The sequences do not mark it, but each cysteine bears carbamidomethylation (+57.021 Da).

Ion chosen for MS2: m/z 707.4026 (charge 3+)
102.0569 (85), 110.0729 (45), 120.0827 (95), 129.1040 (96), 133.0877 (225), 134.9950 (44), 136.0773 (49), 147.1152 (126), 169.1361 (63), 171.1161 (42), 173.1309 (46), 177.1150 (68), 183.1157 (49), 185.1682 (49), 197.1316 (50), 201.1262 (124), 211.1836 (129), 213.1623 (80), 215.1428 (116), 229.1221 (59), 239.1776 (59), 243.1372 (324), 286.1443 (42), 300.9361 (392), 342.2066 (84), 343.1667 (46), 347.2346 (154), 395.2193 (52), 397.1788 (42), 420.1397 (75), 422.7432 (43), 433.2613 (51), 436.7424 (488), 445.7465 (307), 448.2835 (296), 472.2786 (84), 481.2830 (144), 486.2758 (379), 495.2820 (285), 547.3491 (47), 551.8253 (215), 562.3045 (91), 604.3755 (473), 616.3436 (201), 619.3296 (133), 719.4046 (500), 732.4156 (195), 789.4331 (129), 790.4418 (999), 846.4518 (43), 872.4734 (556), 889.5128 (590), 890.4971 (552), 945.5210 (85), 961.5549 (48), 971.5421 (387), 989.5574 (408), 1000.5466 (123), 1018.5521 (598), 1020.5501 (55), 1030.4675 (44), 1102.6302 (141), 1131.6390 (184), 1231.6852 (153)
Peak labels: 147.12 y1 +K, 347.23 y3 +SL, 448.28 y4 +T, 547.35 y5 +V, 604.38 y6 +G, 719.40 y7 +D, 790.44 y8 +A, 889.51 y9 +V, 1018.55 y10 +E, 1131.64 y11 +I, 239.18 b2 +[Delta:H(2)C(2)]-VL, 433.26 b4 +GH, 562.30 b5 +E, 619.33 b6 +G, 732.42 b7 +I, 789.43 b8 +G, 395.22 b8++, 890.50 b9 +T, 445.75 b9++, 989.56 b10 +V, 495.28 b10++, 1102.63 b11 +I, 551.83 b11++, 1231.69 b12 +E, 616.34 b12++, 129.10 y1-H2O, 1000.55 y10-H2O, 872.47 b9-H2O, 436.74 b9-H2O++, 971.54 b10-H2O, 486.28 b10-H2O++, 211.18 a2, 961.55 a10, 171.12 internal LG, 173.13 internal TV-CO, 183.12 internal TV-H2O, 185.17 internal VI-CO, 201.13 internal TV, 213.16 internal VI, 215.14 internal IE-CO, 229.12 internal EV, 243.14 internal IE, 286.14 internal VAD, 342.21 internal VIE, 343.17 internal VADG, 102.06 imm E, 110.07 imm H
Best hit: [Delta:H(2)C(2)]-VLGHEGIGTVIEVADGVTSLK (prob. 0.55)
Measured neutral mass: 2119.186 Da

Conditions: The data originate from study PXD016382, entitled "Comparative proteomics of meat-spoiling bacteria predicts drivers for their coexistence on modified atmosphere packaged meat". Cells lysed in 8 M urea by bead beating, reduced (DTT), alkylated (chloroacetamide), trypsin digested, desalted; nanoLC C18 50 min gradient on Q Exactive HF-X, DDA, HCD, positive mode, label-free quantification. Sample details: material: bacterial cells; medium: meat simulation medium; time: exponential growth phase. The proteins were cleaved with trypsin. Acquisition details: instrument Q Exactive HF-X, fragmentation HCD.